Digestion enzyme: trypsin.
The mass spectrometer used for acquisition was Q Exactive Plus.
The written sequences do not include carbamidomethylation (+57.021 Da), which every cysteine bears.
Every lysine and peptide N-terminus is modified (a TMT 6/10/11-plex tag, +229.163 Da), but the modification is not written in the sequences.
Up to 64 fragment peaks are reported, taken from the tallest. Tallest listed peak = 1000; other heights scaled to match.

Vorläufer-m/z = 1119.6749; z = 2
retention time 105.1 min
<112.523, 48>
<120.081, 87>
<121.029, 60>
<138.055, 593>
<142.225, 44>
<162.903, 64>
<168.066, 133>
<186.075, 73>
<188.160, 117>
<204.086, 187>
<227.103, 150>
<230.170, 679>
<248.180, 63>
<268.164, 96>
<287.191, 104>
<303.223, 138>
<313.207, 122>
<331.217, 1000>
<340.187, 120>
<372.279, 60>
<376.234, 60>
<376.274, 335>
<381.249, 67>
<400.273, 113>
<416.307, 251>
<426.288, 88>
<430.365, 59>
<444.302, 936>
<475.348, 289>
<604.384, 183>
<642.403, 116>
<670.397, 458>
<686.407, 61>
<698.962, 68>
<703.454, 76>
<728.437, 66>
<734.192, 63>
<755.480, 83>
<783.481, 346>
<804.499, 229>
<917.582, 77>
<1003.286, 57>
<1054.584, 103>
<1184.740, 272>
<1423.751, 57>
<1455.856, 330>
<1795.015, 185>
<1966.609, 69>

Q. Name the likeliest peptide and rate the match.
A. TIPELPSSPGLITVEVK - 99%

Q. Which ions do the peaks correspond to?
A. [(227.103, "int PE"), (230.170, "intact tag"), (268.164, "int PGL"), (303.223, "a(1)"), (331.217, "b(1)"), (340.187, "int IPE"), (376.274, "y(1)"), (381.249, "int PGLI"), (416.307, "a(2)"), (426.288, "b(2)-H2O"), (444.302, "b(2)"), (475.348, "y(2)"), (604.384, "y(3)"), (642.403, "a(4)"), (670.397, "b(4)"), (703.454, "y(4)"), (728.437, "y(12)^2"), (755.480, "a(5)"), (783.481, "b(5)"), (804.499, "y(5)"), (917.582, "y(6)"), (1054.584, "b(8)"), (1184.740, "y(9)"), (1455.856, "y(12)"), (1795.015, "y(15)")]

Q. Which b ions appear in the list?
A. b1, b2, b4, b5 and b8.

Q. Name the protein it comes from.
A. Pregnancy zone protein-like (LOC611458, A0A8P0NTM6), residues 88 to 104; it is shared, with other genes numbering 3.

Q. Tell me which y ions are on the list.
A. y1, y2, y3, y4, y5, y6, y9, y12 and y15.